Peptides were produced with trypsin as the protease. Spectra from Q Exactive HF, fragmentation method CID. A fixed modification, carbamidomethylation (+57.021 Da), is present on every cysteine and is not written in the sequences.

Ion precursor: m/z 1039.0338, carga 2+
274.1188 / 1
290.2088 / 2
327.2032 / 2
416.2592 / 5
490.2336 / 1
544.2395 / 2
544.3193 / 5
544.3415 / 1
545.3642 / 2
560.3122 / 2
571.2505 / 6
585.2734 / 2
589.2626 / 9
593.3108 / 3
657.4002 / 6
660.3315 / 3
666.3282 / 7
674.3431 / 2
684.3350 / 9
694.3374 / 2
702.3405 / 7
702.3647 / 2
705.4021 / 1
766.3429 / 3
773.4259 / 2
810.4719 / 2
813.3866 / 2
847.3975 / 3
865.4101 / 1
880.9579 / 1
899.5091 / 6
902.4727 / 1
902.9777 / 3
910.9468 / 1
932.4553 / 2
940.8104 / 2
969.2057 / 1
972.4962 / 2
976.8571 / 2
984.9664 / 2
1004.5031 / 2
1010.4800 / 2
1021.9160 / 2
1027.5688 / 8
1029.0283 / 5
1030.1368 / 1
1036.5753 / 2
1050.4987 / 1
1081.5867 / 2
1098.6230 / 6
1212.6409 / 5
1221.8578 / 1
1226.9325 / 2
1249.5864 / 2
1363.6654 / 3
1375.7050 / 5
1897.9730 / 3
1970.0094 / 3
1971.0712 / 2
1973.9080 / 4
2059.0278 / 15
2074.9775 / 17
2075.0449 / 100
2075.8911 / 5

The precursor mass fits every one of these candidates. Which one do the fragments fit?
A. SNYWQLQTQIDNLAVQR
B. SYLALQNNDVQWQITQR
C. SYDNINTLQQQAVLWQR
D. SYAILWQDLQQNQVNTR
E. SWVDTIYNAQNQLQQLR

Answer: E

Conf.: high
Identified fragments:
b6-H2O+: 684.3350
b5+: 589.2626
y8+: 1027.5688
b6+: 702.3405
b5-H2O+: 571.2505
y9+: 1098.6230
y7+: 899.5091
y5+: 657.4002
y4+: 544.3193
y3+: 416.2592
y10+: 1212.6409
y11+: 1375.7050
y15++ isotope: 902.9777
b7-H2O+: 847.3975
y9-NH3+: 1081.5867
y15++: 902.4727
b9+: 1050.4987
b2+: 274.1188
b7+: 865.4101